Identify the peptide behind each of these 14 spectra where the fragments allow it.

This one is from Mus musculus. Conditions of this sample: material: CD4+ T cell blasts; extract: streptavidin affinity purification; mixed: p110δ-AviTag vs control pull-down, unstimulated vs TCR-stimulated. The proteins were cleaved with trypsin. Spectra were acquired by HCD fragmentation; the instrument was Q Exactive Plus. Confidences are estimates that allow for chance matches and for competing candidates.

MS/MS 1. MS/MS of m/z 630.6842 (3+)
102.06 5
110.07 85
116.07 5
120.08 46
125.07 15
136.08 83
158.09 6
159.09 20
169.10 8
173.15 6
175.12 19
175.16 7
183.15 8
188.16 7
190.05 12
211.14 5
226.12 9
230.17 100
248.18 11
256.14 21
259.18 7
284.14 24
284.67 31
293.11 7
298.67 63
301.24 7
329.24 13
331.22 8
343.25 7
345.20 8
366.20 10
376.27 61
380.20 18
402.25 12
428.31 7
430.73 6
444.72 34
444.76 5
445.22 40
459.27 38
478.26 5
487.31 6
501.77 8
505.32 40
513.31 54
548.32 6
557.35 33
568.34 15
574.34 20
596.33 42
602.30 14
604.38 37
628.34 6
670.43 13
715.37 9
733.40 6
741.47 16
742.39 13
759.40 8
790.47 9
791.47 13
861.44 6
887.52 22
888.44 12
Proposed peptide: [+229.1629]-TAGHYELPWVEK[+229.1629] selected as M+2
Reliability: almost certain, 99%
Lower-ranked matches: -
Fragment matches:
230.17 whole tag
110.07 imm. H
136.08 imm. Y
298.67 b4++
376.27 y1
596.33 b4
445.22 b6++ 13C
505.32 y2
459.27 b3
604.38 y3
444.72 b6++
284.14 internal PW
887.52 y5
256.14 internal PW-CO
159.09 imm. W
380.20 b5++
568.34 a4
791.47 y4 13C
402.25 b2
888.44 b6
790.47 y4
183.15 internal LP-CO
331.22 b1
759.40 b5
293.11 internal YE
487.31 y2-H2O
211.14 internal LP
102.06 imm. E

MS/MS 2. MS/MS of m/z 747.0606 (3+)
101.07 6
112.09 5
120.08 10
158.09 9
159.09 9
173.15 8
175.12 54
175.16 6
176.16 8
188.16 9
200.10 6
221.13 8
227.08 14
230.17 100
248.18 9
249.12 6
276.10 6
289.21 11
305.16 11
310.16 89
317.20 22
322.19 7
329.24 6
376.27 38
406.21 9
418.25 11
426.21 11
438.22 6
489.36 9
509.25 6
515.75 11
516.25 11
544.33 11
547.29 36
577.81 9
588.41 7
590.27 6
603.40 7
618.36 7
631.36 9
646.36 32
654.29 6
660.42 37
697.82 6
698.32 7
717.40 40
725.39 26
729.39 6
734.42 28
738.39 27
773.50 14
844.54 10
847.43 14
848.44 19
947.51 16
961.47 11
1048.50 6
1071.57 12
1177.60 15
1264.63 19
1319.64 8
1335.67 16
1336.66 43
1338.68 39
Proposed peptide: [+229.1629]-VGSASSENSM[+15.9949]QAALGNLK[+229.1629] selected as M+1
Reliability: almost certain, 98%
Lower-ranked matches: -
Fragment matches:
230.17 whole tag
376.27 y1
660.42 y4
848.44 b7 13C
773.50 y5
847.43 b7
544.33 b4
961.47 b8
844.54 y6
489.36 y2
631.36 b5
603.40 y3
1048.50 b9
101.07 imm. Q
329.24 b1

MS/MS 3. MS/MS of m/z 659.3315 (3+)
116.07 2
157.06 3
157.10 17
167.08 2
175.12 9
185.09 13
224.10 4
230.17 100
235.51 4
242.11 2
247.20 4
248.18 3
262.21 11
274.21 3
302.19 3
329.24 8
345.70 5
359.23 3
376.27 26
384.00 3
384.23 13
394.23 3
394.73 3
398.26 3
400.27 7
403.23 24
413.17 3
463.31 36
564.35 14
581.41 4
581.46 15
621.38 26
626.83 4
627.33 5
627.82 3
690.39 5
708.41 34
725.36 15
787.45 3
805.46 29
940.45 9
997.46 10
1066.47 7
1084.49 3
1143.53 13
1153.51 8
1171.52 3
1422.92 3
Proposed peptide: VQRPEDASGGSSPSGTSK[+229.1629]
Reliability: almost certain, 99%
Lower-ranked matches: -
Fragment matches:
230.17 whole tag
463.31 y2
708.41 y5
805.46 y6
621.38 y4
376.27 y1
403.23 y6++
157.10 internal SP-CO
725.36 b6
564.35 y3
185.09 internal SP
1143.53 a12
384.23 b3
997.46 b10
940.45 b9
1153.51 b12-H2O
345.70 y5-H2O++
690.39 y5-H2O
224.10 internal PSG-H2O
1171.52 b12
1084.49 b11
413.17 internal PEDA
787.45 y6-H2O
302.19 y4-H2O++
394.23 y6-H2O++
167.08 internal SP-H2O
242.11 internal PSG

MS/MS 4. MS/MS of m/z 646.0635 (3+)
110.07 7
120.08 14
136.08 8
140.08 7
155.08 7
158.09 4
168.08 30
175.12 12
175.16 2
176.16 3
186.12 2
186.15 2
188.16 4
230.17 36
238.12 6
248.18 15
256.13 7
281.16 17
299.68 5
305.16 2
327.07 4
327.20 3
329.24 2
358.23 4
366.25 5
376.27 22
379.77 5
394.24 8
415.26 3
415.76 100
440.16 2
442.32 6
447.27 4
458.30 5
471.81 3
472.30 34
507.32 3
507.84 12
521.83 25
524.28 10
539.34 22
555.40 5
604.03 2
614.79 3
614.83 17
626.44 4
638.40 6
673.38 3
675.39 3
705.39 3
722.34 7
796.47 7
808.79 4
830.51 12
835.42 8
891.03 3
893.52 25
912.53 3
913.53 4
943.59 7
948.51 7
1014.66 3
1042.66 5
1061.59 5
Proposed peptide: [+229.1629]-K[+229.1629]QDLVPGTVYK[+229.1629] selected as M+1
Reliability: almost certain, 99%
Lower-ranked matches: -
Fragment matches:
415.76 b3++
230.17 whole tag
472.30 b4++
521.83 b5++
893.52 y6
539.34 y2
376.27 y1
830.51 b3
136.08 imm. Y
256.13 internal PGT
943.59 b4
155.08 internal PG
796.47 y5
638.40 y3
238.12 internal PGT-H2O
1042.66 b5
447.27 y6++
1014.66 a5

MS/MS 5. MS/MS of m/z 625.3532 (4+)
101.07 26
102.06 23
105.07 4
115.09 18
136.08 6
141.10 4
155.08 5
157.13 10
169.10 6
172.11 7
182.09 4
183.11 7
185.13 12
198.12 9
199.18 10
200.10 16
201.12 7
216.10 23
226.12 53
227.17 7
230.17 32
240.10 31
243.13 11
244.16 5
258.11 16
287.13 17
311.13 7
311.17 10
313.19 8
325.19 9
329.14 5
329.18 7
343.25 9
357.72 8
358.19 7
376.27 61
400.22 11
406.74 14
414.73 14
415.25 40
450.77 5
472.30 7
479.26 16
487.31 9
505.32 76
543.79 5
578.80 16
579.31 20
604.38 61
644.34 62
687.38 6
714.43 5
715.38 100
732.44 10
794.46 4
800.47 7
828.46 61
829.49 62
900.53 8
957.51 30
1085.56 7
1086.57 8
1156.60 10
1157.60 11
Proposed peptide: [+229.1629]-LEGDALEQAIISQAPQVEK[+229.1629] selected as M+1
Reliability: almost certain, 99%
Lower-ranked matches: -
Fragment matches:
715.38 b5
505.32 y2
829.49 y5
644.34 b4
828.46 b6
376.27 y1
604.38 y3
226.12 internal PQ
415.25 y5++
230.17 whole tag
240.10 internal EQ-H2O
957.51 b7
101.07 imm. Q
102.06 imm. E
216.10 internal SQ
287.13 internal SQA
258.11 internal EQ
200.10 internal QA
406.74 y5-NH3++
185.13 internal AL
1157.60 b9 13C
400.22 internal ISQA
243.13 internal LE
732.44 y4
1156.60 b9
311.17 internal ISQ-H2O
199.18 internal II-CO
157.13 internal AL-CO
343.25 b1
198.12 internal PQ-CO
325.19 internal PQV
487.31 y2-H2O
357.72 y4-H2O++
313.19 internal QAI
1086.57 b8 13C
900.53 y6
472.30 b2
201.12 internal IS
172.11 internal QA-CO
329.18 internal ISQ
183.11 internal IS-H2O
227.17 internal II
800.47 a6
311.13 internal EQA-H2O
1085.56 b8
169.10 internal AP
687.38 a5
329.14 internal EQA
450.77 y6++
244.16 y2-H2O++
714.43 y4-H2O
141.10 internal AP-CO

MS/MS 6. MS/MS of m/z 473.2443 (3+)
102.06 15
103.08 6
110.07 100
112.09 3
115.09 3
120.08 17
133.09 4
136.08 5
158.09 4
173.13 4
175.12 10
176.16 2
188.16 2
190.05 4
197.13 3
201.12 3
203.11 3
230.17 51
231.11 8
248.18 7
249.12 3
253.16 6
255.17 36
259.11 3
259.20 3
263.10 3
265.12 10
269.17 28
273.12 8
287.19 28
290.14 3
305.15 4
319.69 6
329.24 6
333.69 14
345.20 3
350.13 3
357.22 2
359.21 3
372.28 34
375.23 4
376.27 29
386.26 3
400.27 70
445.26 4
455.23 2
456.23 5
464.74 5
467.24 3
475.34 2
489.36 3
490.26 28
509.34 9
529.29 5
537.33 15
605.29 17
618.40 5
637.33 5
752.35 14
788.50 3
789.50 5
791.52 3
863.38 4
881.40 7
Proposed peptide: [+229.1629]-GLHEFDSLRD
Reliability: almost certain, 99%
Lower-ranked matches: -
Fragment matches:
110.07 imm. H
400.27 b2
230.17 whole tag
372.28 a2
287.19 b1
490.26 y4
269.17 b3++
120.08 imm. F
605.29 y5
537.33 b3
102.06 imm. E
333.69 b4++
752.35 y6
509.34 a3
273.12 y2-NH3
881.40 y7
464.74 b6++
173.13 internal SL-CO
863.38 y7-H2O
112.09 imm. R-NH3
201.12 internal SL
350.13 internal FDS
290.14 y2
467.24 prec-H2O+++
259.20 a1
263.10 internal FD
357.22 internal SLR

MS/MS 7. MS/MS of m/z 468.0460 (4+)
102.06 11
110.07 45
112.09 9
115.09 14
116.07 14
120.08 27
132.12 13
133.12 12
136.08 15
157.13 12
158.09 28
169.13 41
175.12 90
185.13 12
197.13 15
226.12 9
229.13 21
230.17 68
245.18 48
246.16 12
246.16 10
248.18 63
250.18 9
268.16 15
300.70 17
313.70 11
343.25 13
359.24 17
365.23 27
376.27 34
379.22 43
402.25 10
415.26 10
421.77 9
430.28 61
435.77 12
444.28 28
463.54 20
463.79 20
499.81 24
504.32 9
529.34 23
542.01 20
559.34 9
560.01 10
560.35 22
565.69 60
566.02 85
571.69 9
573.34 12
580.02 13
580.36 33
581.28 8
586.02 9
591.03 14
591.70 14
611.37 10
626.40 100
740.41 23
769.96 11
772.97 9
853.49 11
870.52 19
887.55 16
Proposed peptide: [+229.1629]-LREELK[+229.1629]P[+15.9949]VALAR
Reliability: more likely than not, 65%
Lower-ranked matches: something else - less likely, 35%
Fragment matches:
175.12 y1
566.02 b11+++ 13C
230.17 whole tag
430.28 y4
565.69 b11+++
379.22 b4++
158.09 y1-NH3
740.41 b4-NH3
529.34 y5
229.13 y2-NH3
463.79 prec-NH3++++
463.54 prec-H2O++++
542.01 b10+++
870.52 b5
359.24 y3
343.25 b1
435.77 b5++
246.16 y2
102.06 imm. E
853.49 b5-NH3
611.37 b3-NH3
112.09 imm. R-NH3
504.32 b9+++
250.18 b2++

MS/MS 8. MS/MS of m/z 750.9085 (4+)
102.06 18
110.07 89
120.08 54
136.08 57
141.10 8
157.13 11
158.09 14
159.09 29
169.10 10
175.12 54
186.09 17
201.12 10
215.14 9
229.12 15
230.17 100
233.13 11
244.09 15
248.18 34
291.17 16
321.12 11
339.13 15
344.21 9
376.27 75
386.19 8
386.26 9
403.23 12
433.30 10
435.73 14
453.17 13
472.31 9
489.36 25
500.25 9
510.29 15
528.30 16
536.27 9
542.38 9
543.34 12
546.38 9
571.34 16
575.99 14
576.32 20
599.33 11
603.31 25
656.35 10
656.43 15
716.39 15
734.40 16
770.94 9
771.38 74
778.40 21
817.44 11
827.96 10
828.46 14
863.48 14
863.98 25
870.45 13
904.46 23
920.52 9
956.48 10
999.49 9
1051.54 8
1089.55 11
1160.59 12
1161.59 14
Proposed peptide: [+229.1629]-GGPSAGDVEAIK[+229.1629]NAIANASTLAEVER selected as M+2
Reliability: almost certain, 98%
Lower-ranked matches: -
Fragment matches:
230.17 whole tag
771.38 b7
175.12 y1
603.31 y5
863.98 b14++ 13C
904.46 y8
102.06 imm. E
571.34 a5
528.30 b4
716.39 y6
510.29 b4-H2O
656.43 internal AIK[+229.1629]N
244.09 internal AGD
158.09 y1-NH3
828.46 b13++ 13C
863.48 b14++
1161.59 y11 13C
870.45 b8
1160.59 y11
403.23 y3
543.34 internal K[+229.1629]NA
817.44 y7
599.33 b5
1089.55 y10
827.96 b13++
656.35 b6
770.94 b12++
542.38 internal AIK[+229.1629]
536.27 y10-H2O++
344.21 b2
999.49 b9

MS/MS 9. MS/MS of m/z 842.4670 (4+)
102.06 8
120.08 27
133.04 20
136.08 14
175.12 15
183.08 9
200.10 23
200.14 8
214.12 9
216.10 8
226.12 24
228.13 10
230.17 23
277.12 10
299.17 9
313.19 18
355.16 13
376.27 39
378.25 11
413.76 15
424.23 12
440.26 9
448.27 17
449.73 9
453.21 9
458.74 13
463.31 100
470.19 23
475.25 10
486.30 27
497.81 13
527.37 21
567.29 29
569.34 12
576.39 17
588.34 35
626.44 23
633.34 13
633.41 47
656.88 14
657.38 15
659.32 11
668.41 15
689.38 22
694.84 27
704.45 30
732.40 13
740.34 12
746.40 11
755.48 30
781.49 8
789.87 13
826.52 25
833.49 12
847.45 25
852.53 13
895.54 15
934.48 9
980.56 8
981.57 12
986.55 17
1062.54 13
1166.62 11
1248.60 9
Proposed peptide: [+229.1629]-LLAVEAC[+57.0215]VNIAQLLPQEDLEALVM[+15.9949]PTLR selected as M+2
Reliability: highly likely, 85%
Lower-ranked matches: something else - less likely, 15%
Fragment matches:
755.48 b5
486.30 y4
826.52 b6
626.44 b4
230.17 whole tag
527.37 b3
133.04 imm. C(cam)
986.55 b7
175.12 y1
668.41 y6-CH4SO
732.40 y6
852.53 y8-CH4SO
633.34 y5
981.57 y9-CH4SO
569.34 y5-CH4SO
102.06 imm. E
781.49 y7-CH4SO

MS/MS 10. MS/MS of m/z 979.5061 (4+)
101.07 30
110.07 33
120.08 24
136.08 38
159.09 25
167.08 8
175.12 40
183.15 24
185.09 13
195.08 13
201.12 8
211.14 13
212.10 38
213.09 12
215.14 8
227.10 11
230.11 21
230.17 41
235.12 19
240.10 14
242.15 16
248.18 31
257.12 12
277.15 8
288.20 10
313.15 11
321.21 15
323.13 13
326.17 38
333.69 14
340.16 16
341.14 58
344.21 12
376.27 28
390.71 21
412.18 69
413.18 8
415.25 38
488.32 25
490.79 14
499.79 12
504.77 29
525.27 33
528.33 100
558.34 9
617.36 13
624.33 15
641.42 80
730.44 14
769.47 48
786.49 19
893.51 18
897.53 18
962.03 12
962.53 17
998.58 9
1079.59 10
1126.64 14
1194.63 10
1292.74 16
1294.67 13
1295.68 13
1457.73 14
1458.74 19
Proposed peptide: [+229.1629]-NALLQQTQPLDSSGEQTVTTLYTNWYLESLLR selected as M+3
Reliability: about even, 55%
Lower-ranked matches: [+229.1629]-NALLQQTQPLDSSGEQTVTTLYTN[+0.9840]WYLESLLR selected as M+2 - less likely, 30%; [+229.1629]-NALLQQTQPLDSSGEQ[+0.9840]TVTTLYTNWYLESLLR selected as M+2 - less likely, 15%
The 1 Da shift has two readings: isotope or deamidation.
Fragment matches for the leading candidate:
528.33 b3
641.42 b4
769.47 b5
230.17 whole tag
175.12 y1
415.25 b2
326.17 internal PLD
136.08 imm. Y
101.07 imm. Q
488.32 y4
159.09 imm. W
1458.74 y11 13C
897.53 b6
893.51 y7
1126.64 b8
1457.73 y11
730.44 y6
1295.68 y10 13C
1294.67 y10
617.36 y5
344.21 b1
288.20 y2
1079.59 y8
998.58 b7

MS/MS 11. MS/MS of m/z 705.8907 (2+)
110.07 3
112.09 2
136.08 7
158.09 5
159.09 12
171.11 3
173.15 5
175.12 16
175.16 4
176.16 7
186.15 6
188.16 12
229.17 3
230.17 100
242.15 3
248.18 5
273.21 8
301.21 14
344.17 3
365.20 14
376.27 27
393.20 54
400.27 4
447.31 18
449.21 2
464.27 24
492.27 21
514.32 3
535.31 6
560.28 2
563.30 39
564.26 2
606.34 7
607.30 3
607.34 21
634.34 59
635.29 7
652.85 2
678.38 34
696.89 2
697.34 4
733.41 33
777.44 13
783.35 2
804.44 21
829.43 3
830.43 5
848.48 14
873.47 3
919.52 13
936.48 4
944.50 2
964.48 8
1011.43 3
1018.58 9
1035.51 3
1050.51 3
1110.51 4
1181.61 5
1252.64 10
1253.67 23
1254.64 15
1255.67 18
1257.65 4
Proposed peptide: [+229.1629]-M[+31.9898]VAAVAC[+57.0215]AK[+229.1629]
Reliability: highly likely, 90%
Lower-ranked matches: -
Fragment matches:
230.17 whole tag
634.34 b4
393.20 b1
563.30 b3
678.38 y4
733.41 b5
376.27 y1
464.27 a2
804.44 b6
492.27 b2
607.34 y3
447.31 y2
848.48 y6
365.20 a1
777.44 y5
919.52 y7
1018.58 y8
964.48 b7
606.34 a4
535.31 a3
936.48 a7
242.15 internal VAA
1035.51 b8
171.11 internal VA
696.89 prec-H2O++

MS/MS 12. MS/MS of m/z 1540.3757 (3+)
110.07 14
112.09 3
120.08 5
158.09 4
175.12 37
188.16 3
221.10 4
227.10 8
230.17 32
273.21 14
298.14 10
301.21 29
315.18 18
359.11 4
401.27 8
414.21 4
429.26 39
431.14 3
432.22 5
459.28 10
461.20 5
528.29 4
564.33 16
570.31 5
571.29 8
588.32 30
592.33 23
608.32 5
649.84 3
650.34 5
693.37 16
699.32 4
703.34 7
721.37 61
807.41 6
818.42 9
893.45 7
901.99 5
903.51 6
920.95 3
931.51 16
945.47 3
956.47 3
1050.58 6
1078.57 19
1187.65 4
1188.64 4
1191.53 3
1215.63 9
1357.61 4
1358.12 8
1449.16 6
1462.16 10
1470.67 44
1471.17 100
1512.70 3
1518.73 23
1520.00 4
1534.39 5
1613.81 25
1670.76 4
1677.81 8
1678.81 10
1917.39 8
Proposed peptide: [+229.1629]-AQYEPLFHM[+15.9949]LSDPEAYVFTC[+57.0215]VN[+0.9840]QTAEQQELEDEQRR selected as M+1
Reliability: about even, 40%
Lower-ranked matches: [+229.1629]-AQYEPLFHM[+15.9949]LSDPEAYVFTC[+57.0215]VNQ[+0.9840]TAEQQELEDEQRR selected as M+1 - less likely, 15%; [+229.1629]-AQYEPLFHM[+15.9949]LSDPEAYVFTC[+57.0215]VNQTAEQ[+0.9840]QELEDEQRR selected as M+1 - less likely, 15%; [+229.1629]-AQYEPLFHM[+15.9949]LSDPEAYVFTC[+57.0215]VNQTAEQQ[+0.9840]ELEDEQRR selected as M+1 - less likely, 15%; something else - less likely, 15%
Fragment matches for the leading candidate:
1471.17 y24++
721.37 b4
429.26 b2
175.12 y1
230.17 whole tag
588.32 y4
301.21 b1
1613.81 b12-CH4SO
592.33 b3
1078.57 b7
931.51 b6
564.33 a3
693.37 a4
110.07 imm. H
273.21 a1
1462.16 y24-H2O++
1678.81 b12 13C
298.14 internal PEA
459.28 y3
1215.63 b8
818.42 b5
1358.12 y22++
401.27 a2
571.29 y4-NH3
1677.81 b12
227.10 internal EP
703.34 y5
903.51 a6
1050.58 a7
608.32 b8++
570.31 y4-H2O
461.20 internal PEAY
120.08 imm. F
414.21 internal EQR
158.09 y1-NH3
1512.70 y12-H2O
1191.53 y19++
112.09 imm. R-NH3
945.47 y7

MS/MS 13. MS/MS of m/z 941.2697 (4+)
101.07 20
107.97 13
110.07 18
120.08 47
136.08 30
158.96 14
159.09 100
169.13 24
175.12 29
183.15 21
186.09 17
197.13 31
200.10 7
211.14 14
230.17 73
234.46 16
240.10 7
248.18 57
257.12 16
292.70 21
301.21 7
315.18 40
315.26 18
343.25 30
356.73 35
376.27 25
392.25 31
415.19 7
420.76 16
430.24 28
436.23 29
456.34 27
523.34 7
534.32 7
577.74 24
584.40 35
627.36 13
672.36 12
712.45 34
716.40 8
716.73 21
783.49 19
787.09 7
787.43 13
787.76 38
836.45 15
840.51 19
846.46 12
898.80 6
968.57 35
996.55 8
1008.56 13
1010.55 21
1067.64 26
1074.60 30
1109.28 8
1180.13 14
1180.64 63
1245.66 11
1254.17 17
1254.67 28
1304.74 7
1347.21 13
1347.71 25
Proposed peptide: [+229.1629]-IIQQAGQVWFPDSAFK[+229.1629]TYQ[+0.9840]AIK[+229.1629]DFNR selected as M+2
Reliability: about even, 50%
Lower-ranked matches: [+229.1629]-IIQQAGQVWFPDSAFK[+229.1629]TYQAIK[+229.1629]DFNR selected as M+3 - less likely, 35%; something else - less likely, 15%
The 1 Da shift has two readings: isotope or deamidation.
Fragment matches for the leading candidate:
159.09 imm. W
230.17 whole tag
1180.64 y16++
120.08 imm. F
787.76 y16+++ 13C
584.40 b3
968.57 b7
712.45 b4
1074.60 y14++
136.08 imm. Y
343.25 b1
436.23 y3
175.12 y1
1254.67 y17++ 13C
456.34 b2
1067.64 b8
1347.71 y18++ 13C
716.73 y14+++
101.07 imm. Q
840.51 b6
783.49 b5
315.26 a1
186.09 internal GQ
1254.17 y17++
257.12 internal QQ
836.45 y17+++
1180.13 b17-NH3++
787.43 y16+++
1347.21 y18++
1245.66 y17-NH3++
200.10 internal QA

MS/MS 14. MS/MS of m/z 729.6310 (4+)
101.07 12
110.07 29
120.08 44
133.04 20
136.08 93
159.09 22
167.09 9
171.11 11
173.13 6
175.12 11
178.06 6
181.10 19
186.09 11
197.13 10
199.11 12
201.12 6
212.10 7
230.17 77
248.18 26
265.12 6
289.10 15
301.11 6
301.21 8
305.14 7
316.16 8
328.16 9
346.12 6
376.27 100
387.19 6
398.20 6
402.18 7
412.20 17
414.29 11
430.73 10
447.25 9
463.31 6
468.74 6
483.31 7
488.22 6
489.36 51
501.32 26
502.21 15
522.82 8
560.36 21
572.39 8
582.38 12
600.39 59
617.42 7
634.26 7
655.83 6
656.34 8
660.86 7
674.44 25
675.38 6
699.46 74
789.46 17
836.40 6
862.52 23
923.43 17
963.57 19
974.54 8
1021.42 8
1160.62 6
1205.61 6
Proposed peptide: [+229.1629]-ALSVVYTPTFC[+57.0215]QLAC[+57.0215]GQDGQLK[+229.1629] selected as M+1
Reliability: highly likely, 90%
Lower-ranked matches: [+229.1629]-ALSVVYTPTFC[+57.0215]Q[+0.9840]LAC[+57.0215]GQDGQLK[+229.1629] - less likely, 10%
The 1 Da shift has two readings: isotope or deamidation.
Fragment matches for the leading candidate:
376.27 y1
136.08 imm. Y
230.17 whole tag
699.46 b5
600.39 b4
489.36 y2
120.08 imm. F
501.32 b3
674.44 y4
862.52 b6
133.04 imm. C(cam)
181.10 internal TP-H2O
963.57 b7
789.46 y5
289.10 internal C[+57.0215]Q
582.38 b4-H2O
199.11 internal TP
101.07 imm. Q
414.29 b2
186.09 internal GQ
171.11 internal TP-CO
572.39 a4
301.21 b1
974.54 y7
617.42 y3
402.18 internal C[+57.0215]QL
634.26 internal PTFC[+57.0215]Q
483.31 b3-H2O
301.11 internal GQD
1205.61 y9
265.12 internal YT
201.12 internal LS
346.12 internal C[+57.0215]GQ
173.13 internal LS-CO